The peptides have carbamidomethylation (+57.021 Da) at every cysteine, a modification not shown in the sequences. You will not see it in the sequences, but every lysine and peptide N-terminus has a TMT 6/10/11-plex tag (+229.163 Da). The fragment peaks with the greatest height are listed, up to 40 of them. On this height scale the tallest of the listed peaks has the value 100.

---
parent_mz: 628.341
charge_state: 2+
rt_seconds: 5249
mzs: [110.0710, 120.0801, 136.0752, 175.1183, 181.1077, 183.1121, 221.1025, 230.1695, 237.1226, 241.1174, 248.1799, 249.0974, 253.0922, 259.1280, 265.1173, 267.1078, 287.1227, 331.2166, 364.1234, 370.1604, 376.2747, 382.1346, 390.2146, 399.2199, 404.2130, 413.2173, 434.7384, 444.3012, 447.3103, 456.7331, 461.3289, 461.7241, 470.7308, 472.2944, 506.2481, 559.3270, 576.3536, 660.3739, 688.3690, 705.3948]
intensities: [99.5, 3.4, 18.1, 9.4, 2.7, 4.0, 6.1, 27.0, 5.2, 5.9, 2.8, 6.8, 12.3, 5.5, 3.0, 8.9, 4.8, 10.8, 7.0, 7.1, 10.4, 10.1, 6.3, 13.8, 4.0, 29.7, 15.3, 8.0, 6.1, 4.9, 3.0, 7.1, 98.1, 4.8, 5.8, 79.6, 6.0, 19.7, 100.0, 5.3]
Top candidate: TIDEHDAII, probability 0.95
Share of listed intensity explained: 78% | Cleavages seen: 7 of 8 | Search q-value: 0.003 | Protein: Porimin (TMEM123, Q8N131) | Organism: Homo sapiens | Measured neutral mass: 1254.667 Da
Ion assignments: 331.22 is b1 | 444.30 is b2 | 559.33 is b3 | 688.37 is b4 | 413.22 is b5²⁺ | 470.73 is b6²⁺ | 506.25 is b7²⁺ | 404.21 is b5-H2O²⁺ | 461.72 is b6-H2O²⁺ | 660.37 is a4 | 249.10 is int(EH-H2O) | 253.09 is int(HD) | 267.11 is int(EH) | 364.12 is int(DEH-H2O) | 382.13 is int(DEH) | 110.07 is imm H | 230.17 is tag ion

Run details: Origin (species): Homo sapiens. Sample details: strain: MIA PaCa-2; material: cells. enzyme=trypsin. The mass spectrometer used for acquisition was Q Exactive.